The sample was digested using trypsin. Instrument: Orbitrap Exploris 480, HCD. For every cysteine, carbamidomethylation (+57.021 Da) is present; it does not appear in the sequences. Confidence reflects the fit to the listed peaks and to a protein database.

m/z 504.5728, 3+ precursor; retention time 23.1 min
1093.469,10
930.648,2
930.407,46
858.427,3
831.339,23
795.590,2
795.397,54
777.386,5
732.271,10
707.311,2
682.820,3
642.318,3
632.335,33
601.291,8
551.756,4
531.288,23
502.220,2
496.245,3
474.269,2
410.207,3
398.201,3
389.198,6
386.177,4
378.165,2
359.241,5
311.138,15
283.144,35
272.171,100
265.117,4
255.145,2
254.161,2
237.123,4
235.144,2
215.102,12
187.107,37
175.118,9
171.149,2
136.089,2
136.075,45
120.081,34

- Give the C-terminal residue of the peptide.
  R (arginine).

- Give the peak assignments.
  [(175.118, "y1 +R"), (272.171, "y2 +P"), (502.220, "y8²⁺"), (551.756, "y9²⁺ +V"), (601.291, "y10²⁺ +V"), (682.820, "y11²⁺ +Y"), (311.138, "b2 +FY"), (410.207, "b3 +V"), (254.161, "y2-H2O"), (255.145, "y2-NH3"), (283.144, "a2"), (386.177, "int. DNR"), (120.081, "immonium F"), (136.075, "immonium Y")]

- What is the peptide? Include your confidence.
  FYVVACDNRDPR [99%]
Further peaks fit a co-eluting peptide: DVYTGDALR, 2+, precursor 505.25. Ions: b2 215.102, y3 359.241, b3 378.165, y4 474.269, y5 531.288, y6 632.335, y7 795.397